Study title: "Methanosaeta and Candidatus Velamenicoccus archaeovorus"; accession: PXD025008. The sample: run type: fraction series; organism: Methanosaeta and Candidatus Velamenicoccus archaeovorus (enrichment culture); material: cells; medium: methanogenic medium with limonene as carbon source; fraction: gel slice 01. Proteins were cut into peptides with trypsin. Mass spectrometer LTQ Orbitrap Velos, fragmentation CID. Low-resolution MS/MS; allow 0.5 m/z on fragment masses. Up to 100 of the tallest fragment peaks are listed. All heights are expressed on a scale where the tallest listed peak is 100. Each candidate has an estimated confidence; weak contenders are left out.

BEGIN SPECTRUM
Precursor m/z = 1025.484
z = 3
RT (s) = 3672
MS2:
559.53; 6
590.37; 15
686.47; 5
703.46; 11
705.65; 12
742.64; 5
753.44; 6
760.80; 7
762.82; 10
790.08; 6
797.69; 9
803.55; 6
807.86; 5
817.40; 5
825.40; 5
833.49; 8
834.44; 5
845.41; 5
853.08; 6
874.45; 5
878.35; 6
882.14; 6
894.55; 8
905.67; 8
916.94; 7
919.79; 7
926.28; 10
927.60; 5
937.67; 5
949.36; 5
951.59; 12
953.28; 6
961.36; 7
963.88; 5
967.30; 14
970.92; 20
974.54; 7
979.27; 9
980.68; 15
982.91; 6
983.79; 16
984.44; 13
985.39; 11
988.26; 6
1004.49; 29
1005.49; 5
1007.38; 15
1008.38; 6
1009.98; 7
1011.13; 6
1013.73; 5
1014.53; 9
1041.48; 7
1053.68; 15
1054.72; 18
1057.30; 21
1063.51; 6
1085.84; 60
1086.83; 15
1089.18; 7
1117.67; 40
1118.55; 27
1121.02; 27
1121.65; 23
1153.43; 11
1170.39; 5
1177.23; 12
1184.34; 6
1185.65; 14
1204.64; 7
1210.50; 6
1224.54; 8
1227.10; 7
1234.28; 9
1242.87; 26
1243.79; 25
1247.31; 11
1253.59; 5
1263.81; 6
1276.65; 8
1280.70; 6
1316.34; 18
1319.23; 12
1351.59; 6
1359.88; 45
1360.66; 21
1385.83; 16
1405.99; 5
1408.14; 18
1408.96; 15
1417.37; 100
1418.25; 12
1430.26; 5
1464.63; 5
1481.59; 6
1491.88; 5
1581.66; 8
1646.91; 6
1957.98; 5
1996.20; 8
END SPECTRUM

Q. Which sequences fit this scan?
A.
#1 IQDSFNEAGFDWAGQKYPAM[+15.9949]VLPGM[+15.9949]AAK [0.98]

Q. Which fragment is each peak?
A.
559.53	y11^2
590.37	y6
686.47	y7-17
703.46	y7
797.69	y15^2
817.40	b7-17
926.28	y17^2
983.79	y18^2
1054.72	b19-18^2
1057.30	y19^2
1063.51	b19^2
1085.84	y20^2
1117.67	y11
1118.55	y11 isotope
1121.02	y21^2
1185.65	y22^2
1224.54	b11
1242.87	y23^2
1280.70	y12
1316.34	y24^2
1359.88	y25^2
1417.37	y26^2
1957.98	b17